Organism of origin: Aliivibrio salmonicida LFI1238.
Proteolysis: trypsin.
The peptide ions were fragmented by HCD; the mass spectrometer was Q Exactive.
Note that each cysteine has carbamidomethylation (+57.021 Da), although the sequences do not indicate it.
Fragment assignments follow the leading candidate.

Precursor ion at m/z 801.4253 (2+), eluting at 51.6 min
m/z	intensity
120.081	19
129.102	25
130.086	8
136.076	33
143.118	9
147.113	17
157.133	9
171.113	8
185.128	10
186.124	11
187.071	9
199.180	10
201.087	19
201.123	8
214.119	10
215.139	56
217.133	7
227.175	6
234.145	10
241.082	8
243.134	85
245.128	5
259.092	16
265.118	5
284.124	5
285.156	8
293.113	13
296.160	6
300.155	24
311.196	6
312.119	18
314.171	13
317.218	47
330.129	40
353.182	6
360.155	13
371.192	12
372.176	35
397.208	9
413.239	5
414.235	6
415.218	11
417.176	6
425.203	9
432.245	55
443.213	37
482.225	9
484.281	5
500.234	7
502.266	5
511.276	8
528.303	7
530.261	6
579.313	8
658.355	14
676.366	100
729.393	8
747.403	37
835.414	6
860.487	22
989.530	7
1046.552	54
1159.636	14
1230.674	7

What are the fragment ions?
{"147.113": "y1", "317.218": "y3", "432.245": "y4", "579.313": "y5", "676.366": "y6", "747.403": "y7", "860.487": "y8", "989.530": "y9", "1046.552": "y10", "1159.636": "y11", "1230.674": "y12", "243.134": "b2", "372.176": "b3", "443.213": "b4", "129.102": "y1-H2O", "130.086": "y1-NH3", "414.235": "y4-H2O", "415.218": "y4-NH3", "425.203": "b4-H2O", "215.139": "a2", "143.118": "internal LG-CO", "157.133": "internal AL-CO", "171.113": "internal LG", "185.128": "internal AL", "187.071": "internal GE", "201.087": "internal EA", "217.133": "internal PF-CO", "241.082": "internal EE-H2O", "245.128": "internal PF", "259.092": "internal EE", "296.160": "internal EAL-H2O", "300.155": "internal LGE", "312.119": "internal EEA-H2O", "314.171": "internal EAL", "330.129": "internal EEA", "360.155": "internal PFN(deam)", "371.192": "internal EALG", "413.239": "internal LGEL", "417.176": "internal PFN(deam)G", "530.261": "internal PFN(deam)GL", "120.081": "imm F"}

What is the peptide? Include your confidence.
IEEALGELAPFN(deam)GLK
Match confidence: confident, 99%